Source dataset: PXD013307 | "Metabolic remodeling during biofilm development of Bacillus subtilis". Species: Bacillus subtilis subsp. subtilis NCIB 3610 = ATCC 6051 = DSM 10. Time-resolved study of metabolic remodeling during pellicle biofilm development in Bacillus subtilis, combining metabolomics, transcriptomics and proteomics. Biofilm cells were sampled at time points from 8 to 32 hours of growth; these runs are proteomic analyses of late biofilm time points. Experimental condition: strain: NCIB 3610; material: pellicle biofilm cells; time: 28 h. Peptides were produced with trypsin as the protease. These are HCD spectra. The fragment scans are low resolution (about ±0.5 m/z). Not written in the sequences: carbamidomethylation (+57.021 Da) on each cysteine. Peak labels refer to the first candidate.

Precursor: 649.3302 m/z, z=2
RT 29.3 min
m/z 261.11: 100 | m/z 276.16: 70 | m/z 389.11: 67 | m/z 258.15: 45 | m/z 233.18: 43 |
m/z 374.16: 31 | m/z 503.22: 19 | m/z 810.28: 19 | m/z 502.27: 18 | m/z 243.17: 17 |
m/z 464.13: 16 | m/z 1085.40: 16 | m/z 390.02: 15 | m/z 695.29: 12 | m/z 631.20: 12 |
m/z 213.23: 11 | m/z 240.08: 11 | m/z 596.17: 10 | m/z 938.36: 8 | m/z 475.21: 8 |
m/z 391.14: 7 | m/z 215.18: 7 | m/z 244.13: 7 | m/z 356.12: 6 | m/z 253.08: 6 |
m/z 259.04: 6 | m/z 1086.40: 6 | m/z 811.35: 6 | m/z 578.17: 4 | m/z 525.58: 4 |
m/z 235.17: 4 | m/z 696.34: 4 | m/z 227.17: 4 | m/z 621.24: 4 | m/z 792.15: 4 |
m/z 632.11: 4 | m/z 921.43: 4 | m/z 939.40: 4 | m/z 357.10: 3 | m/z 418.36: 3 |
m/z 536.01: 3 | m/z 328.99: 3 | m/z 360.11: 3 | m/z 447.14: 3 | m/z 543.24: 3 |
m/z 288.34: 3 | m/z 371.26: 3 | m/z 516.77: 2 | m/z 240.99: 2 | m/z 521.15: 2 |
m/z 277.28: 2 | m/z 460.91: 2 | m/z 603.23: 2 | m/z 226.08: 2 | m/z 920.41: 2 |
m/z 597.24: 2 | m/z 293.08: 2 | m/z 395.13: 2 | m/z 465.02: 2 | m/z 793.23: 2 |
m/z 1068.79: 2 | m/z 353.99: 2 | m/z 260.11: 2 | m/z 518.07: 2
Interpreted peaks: b2 (213.23); b3 (360.11); y3 (395.13); y4-H2O (464.13); y4-H2O iso1 (465.02); y9++ (543.24); y5-H2O (578.17); y5 (596.17); y5 iso1 (597.24); b5 (603.23); y6 (695.29); y6 iso1 (696.34); y7 (810.28); y7 iso1 (811.35); y8-H2O (920.41); y8 (938.36); y8 iso1 (939.40); y9 (1085.40); y9 iso1 (1086.40)
Sequence: VIFQDVNSGYR
Assignment confidence: fairly confident
Elemental formula: C58H88N16O18; Calculated monoisotopic mass: 1296.6463 Da; Precursor mass error: -0.3 ppm; Explained intensity: 19%; Cleavages seen: 6 of 10; Protein: Large ribosomal subunit protein bL31B (rpmE2, O34967); Location: 12-22; Protein's organism: Bacillus subtilis